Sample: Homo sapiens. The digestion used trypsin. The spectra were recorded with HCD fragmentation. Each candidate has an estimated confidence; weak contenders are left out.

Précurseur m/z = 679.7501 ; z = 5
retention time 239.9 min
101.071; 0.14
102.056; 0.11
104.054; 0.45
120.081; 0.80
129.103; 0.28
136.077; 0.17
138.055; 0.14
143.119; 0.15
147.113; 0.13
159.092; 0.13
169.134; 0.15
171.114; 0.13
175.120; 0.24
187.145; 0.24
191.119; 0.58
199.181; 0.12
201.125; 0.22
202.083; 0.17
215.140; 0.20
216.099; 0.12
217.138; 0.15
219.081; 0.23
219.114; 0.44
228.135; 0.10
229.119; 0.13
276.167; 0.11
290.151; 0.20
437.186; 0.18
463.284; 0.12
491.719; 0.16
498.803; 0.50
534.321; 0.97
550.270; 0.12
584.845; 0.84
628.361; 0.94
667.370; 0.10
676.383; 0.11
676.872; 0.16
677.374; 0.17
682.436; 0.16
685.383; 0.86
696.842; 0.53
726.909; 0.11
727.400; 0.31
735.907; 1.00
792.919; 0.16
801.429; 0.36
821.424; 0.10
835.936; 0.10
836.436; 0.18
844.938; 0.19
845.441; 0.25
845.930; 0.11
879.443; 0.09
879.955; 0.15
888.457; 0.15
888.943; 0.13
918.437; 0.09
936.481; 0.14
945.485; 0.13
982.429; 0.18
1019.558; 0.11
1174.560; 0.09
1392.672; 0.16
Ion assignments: 175.12: y1 | 463.28: y8²⁺ | 498.80: y9²⁺ | 534.32: y10²⁺ | 584.85: y11²⁺ | 628.36: y12²⁺ | 685.38: y13²⁺ | 735.91: y14²⁺ | 801.43: y15²⁺ | 844.94: y16²⁺ | 888.46: y17²⁺ | 945.49: y18²⁺ | 219.11: b2 | 290.15: b3 | 437.19: b4 | 550.27: b5 | 1019.56: b9 | 1392.67: b12 | 696.84: b12²⁺ | 676.38: y13-H2O²⁺ | 676.87: y13-NH3²⁺ | 727.40: y14-NH3²⁺ | 792.92: y15-NH3²⁺ | 835.94: y16-H2O²⁺ | 836.44: y16-NH3²⁺ | 879.96: y17-NH3²⁺ | 936.48: y18-H2O²⁺ | 191.12: a2 | 187.15: TL-CO internal | 201.13: VT internal | 202.08: NS internal | 215.14: TL internal | 216.10: TN internal | 219.08: AM(ox) internal | 228.14: IN internal | 229.12: ID internal | 102.06: Imm-E | 104.05: Imm-M | 120.08: Imm-F | 677.37: y13-NH3²⁺ iso1 | 845.44: y16²⁺ iso1
Candidates, best first: {"AFAM(ox)IIDKLEEDINSSMTNSTAASRPPVTLR": "99%"}
Monoisotopic mass: 3393.6908 Da; Mass error: +6.8 ppm; Share of listed intensity explained: 81%; From protein: Poly(rC)-binding protein 1 (PCBP1, Q15365); Measured neutral mass: 3393.714 Da; Order not shown by the fragments: A1-F2, I6-L9, E10-D12, S24-L30